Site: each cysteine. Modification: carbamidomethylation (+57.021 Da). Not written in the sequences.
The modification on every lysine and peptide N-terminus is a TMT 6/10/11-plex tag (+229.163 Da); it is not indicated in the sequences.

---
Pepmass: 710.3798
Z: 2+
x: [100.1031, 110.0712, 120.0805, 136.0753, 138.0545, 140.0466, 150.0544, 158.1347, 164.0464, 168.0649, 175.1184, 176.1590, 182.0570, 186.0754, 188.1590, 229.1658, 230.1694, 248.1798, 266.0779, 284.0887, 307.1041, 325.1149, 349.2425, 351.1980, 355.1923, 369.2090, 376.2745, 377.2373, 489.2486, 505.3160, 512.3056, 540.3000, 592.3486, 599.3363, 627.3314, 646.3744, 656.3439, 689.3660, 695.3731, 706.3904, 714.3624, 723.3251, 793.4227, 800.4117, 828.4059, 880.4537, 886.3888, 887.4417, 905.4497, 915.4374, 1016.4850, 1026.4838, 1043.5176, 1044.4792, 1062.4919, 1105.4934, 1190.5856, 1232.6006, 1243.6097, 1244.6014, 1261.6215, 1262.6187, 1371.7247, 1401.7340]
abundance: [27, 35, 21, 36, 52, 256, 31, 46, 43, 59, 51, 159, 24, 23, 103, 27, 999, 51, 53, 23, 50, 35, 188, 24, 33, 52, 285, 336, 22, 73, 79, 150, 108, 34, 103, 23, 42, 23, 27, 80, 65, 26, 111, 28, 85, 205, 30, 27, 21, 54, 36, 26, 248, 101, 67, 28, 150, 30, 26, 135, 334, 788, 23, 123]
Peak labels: y1 +K 376.27, y2 +E 505.32, y3 +S 592.35, y4 +N 706.39, y5 +S 793.42, y6 +S 880.45, y7 +Y 1043.52, b1 +F 377.24, b2 +Y 540.30, b3 +S 627.33, b4 +S 714.36, b5 +N 828.41, b6 +S 915.44, b7 +E 1044.48, y4-NH3 689.37, a1 349.24, a2 512.31, a3 599.34, a5 800.41, a6 887.44, a7 1016.49, imm F 120.08, imm Y 136.08, tag ion 230.17
First choice: FYSSNSEK
Reliability: 99%
Close rivals: none
Elemental formula: C58[13C]8H100N12[15N]2O20
Error: +0.2 ppm
Share of listed intensity explained: 52%
Bond coverage: 7 of 7
Observed mass: 1418.745 Da

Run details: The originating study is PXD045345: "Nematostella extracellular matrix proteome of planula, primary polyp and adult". The sample was sourced from Nematostella vectensis. Recorded for this sample: material: decellularized mesoglea (extracellular matrix). Protease used: trypsin. The instrument in this experiment was Q Exactive.